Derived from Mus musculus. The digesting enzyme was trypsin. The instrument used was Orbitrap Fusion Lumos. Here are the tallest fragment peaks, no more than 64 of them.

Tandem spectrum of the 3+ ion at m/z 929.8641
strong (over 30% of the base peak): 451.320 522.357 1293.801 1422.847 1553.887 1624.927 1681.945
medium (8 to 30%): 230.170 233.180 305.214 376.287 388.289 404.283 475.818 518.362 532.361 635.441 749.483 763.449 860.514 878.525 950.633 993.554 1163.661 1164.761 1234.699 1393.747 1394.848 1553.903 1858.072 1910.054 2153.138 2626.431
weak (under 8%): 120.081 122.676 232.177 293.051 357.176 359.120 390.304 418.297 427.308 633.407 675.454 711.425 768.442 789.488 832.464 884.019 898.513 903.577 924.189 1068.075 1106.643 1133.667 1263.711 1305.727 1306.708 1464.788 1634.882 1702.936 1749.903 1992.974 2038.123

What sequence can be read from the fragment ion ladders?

At charge 3+, a precursor m/z of 929.8641 gives a neutral mass of 2786.570 Da.

y series, C-terminal end first, starting from the mass of water plus a proton (19.018):
y1 451.320: +432.302 = K(+304.21)
y2 522.357: +71.037 = A
y3 635.441: +113.084 = L/I
y4 749.483: +114.042 = N
y5 878.525: +129.042 = E
y6 993.554: +115.029 = D
y7 1106.643: +113.089 = L/I
y8 1163.661: +57.018 = G
y9 1234.699: +71.038 = A
Step from the final y ion to the whole peptide (MH+): 1552.88 = a gap that this step does not resolve

b-ion ladder, read starting at the N-terminus, from a single proton (1.007):
b1 404.283: +403.276 = V with the terminal +304.21
b3 950.633: +546.350 = a gap consistent with K(+304.21) + N
b5 1164.761: +214.128 = a gap consistent with L/I + T
b6 1293.801: +129.040 = E
b7 1422.847: +129.046 = E
b8 1553.887: +131.040 = M
b9 1624.927: +71.040 = A
b10 1681.945: +57.018 = G
b12 1910.054: +228.109 = a gap consistent with D + L/I, or E + V, or M + P
b14 2153.138: +243.084 = a gap consistent with D + Q, or E + N, or G + W
What remains between the final b ion and the whole peptide (MH+, less water)? 616.43 = a gap that this step does not resolve

So far the sequence reads (tmtpro)-V[546.350][214.128]EEMAGLDENLAK(tmtpro), with masses in place of the unread parts. L is written for L/I.

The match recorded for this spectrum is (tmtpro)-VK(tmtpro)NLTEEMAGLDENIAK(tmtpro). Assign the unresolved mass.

546.350 Da is K(tmtpro)N, whose residues add up to 546.345.
214.128 Da is LT, whose residues add up to 214.132.
Calculated mass 2786.567 Da; observed 2786.570 Da.

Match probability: 99%
Peak assignments: {"b7": 1422.847, "y2": 522.357, "y1": 451.320, "b8": 1553.887, "b10": 1681.945, "b6": 1293.801, "b9": 1624.927, "cleaved tag": 305.214, "y6": 993.554, "y5": 878.525, "y3": 635.441, "y8": 1163.661, "b1": 404.283, "y4": 749.483, "b5": 1164.761, "b12": 1910.054, "b14": 2153.138, "a7": 1394.848, "b3++": 475.818, "a1": 376.287, "y5-H2O": 860.514, "b3": 950.633, "b4++": 532.361, "y9": 1234.699, "b14-H2O++": 1068.075, "b10-H2O++": 832.464, "internal DEN": 359.120, "parent-NH3+++": 924.189, "y7": 1106.643, "internal ENI": 357.176, "b8-H2O++": 768.442}